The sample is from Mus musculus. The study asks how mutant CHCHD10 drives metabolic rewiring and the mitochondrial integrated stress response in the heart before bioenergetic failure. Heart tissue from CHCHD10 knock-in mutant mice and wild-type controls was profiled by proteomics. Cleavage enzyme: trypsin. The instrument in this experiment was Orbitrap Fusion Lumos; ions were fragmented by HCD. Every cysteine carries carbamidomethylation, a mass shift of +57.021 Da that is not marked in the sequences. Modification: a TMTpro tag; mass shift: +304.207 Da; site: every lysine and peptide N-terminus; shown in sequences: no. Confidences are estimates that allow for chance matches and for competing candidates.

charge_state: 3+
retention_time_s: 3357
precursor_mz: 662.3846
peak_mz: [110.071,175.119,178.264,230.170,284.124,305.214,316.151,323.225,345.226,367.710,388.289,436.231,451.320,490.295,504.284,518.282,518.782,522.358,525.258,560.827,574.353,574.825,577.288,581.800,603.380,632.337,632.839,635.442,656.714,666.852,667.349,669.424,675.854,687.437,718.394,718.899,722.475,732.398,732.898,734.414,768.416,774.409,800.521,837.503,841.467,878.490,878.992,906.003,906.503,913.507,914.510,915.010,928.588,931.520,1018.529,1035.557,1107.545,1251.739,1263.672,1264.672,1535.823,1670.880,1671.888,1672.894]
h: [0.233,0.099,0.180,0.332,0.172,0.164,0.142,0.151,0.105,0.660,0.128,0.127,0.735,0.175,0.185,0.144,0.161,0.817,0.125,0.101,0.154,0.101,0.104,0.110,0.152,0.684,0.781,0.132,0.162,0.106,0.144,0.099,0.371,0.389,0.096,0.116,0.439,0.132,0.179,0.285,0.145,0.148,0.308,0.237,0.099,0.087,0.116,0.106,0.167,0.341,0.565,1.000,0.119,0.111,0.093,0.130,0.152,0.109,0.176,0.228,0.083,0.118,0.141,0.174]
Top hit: TRGDGPFIDSLAK
Confidence in the match: almost certain, 99%
Calculated monoisotopic mass: 1984.1239 Da; Intensity explained: 52%; Cleavages seen: 7 of 12; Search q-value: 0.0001; Taxon: Mus musculus
Explained peaks: y2 (522.358) | b9++ 13C (632.839) | y1 (451.320) | b9++ (632.337) | b4++ (367.710) | y4 (722.475) | b10++ (675.854) | b4 (734.414) | y5 (837.503) | b9 13C (1264.672) | b11++ 13C (732.898) | b9 (1263.672) | tag ion (305.214) | p-NH3+++ (656.714) | b7++ 13C (518.782) | b5-NH3 (774.409) | b10-H2O++ 13C (667.349) | b7++ (518.282) | int. IDS (316.151) | y3 (635.442) | b11++ (732.398) | b7 (1035.557) | b6-NH3++ (436.231) | y9 (1251.739) | b10-H2O++ (666.852) | b8++ (574.825) | b7-NH3 (1018.529)